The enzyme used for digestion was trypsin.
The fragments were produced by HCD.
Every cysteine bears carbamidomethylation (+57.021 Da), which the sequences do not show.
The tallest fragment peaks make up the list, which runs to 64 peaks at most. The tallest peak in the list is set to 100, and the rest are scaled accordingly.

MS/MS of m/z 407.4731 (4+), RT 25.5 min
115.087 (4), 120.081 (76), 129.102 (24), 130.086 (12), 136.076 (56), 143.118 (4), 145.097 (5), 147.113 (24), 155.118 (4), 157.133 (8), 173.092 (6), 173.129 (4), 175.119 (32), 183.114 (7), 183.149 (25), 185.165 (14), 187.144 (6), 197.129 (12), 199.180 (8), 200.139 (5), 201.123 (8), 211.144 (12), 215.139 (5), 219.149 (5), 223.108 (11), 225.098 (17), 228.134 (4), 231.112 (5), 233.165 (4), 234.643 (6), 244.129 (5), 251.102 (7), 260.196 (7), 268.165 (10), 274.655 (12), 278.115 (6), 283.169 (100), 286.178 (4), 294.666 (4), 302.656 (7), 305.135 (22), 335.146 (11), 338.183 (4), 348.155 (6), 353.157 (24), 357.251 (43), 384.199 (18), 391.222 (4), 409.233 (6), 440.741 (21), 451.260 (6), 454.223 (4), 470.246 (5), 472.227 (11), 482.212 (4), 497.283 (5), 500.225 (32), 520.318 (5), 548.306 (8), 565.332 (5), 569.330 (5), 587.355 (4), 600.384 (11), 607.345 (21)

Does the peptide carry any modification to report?
No modifications to list.

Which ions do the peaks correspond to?
175.12 y1+ +R; 234.64 y3++ +HR; 565.33 y4+ +P; 283.17 y4++; 384.20 y6++ +SD; 440.74 y7++ +L; 497.28 y8++ +I; 215.14 b2+ +LT; 286.18 b3+ +A; 548.31 y4-NH3+; 274.66 y4-NH3++; 197.13 b2-H2O+; 268.17 b3-H2O+; 187.14 a2+; 244.13 int TAA; 391.22 int PHR; 136.08 imm(Y)

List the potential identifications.
LTAAYNILSDPHRR
Certainty: very strong

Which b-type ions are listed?
b2 and b3.

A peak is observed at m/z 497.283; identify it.
At m/z 497.283 the ion is y8++, which denotes the last 8 residues (ILSDPHRR), charge 2+.